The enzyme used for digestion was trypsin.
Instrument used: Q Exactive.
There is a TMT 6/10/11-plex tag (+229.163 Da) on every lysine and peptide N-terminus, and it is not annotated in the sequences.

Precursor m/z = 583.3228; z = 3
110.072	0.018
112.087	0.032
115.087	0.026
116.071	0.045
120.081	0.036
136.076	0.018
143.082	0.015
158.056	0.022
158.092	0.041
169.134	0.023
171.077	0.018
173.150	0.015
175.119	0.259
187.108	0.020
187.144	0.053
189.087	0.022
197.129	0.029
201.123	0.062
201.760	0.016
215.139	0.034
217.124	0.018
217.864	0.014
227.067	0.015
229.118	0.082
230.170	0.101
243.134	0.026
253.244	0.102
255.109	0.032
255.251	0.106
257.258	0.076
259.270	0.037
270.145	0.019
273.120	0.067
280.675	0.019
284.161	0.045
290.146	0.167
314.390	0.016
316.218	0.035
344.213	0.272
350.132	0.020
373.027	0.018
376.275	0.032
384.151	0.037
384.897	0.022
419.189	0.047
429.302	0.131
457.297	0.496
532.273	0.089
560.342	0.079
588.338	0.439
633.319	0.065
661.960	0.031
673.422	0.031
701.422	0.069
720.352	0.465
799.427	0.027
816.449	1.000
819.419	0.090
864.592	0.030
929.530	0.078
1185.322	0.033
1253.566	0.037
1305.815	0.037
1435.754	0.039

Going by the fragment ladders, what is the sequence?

The precursor appears at m/z 583.3228 with charge 3+; its neutral mass is 1746.947 Da.

y series, C-terminal end first, starting from the mass of water plus a proton (19.018):
y1 175.119: +156.101 = R
y2 290.146: +115.027 = D
y3 419.189: +129.043 = E
y4 532.273: +113.084 = L/I
y5 633.319: +101.046 = T
y6 720.352: +87.033 = S
y7 819.419: +99.067 = V
From the final y ion to the full peptide (MH+): 928.53 = unidentified residues

b series (read from the N-terminus; start 1.007, a proton):
b1 344.213: +343.206 = N with the terminal +229.16
b2 457.297: +113.084 = L/I
b3 588.338: +131.041 = M
b4 701.422: +113.084 = L/I
b5 816.449: +115.027 = D
b6 929.530: +113.081 = L/I

The peptide matched here is NLMLDLVSTLEDR; its mass is calculated as 1746.939 Da. The ladders do not distinguish L from I.

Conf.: high, 99%
Fragment matches:
y1: 175.12
y2: 290.15
y3: 419.19
y4: 532.27
y5: 633.32
y6: 720.35
y7: 819.42
b1: 344.21
b2: 457.30
b3: 588.34
b4: 701.42
b5: 816.45
b6: 929.53
y1-NH3: 158.09
y2-NH3: 273.12
b5-NH3: 799.43
a1: 316.22
a2: 429.30
a3: 560.34
a4: 673.42
ST-H2O internal: 171.08
VS internal: 187.11
TL-CO internal: 187.14
ST internal: 189.09
TL-H2O internal: 197.13
LD-CO internal: 201.12
TL internal: 215.14
LD internal: 229.12
LE internal: 243.13
Imm-R-NH3: 112.09
tag ion: 230.17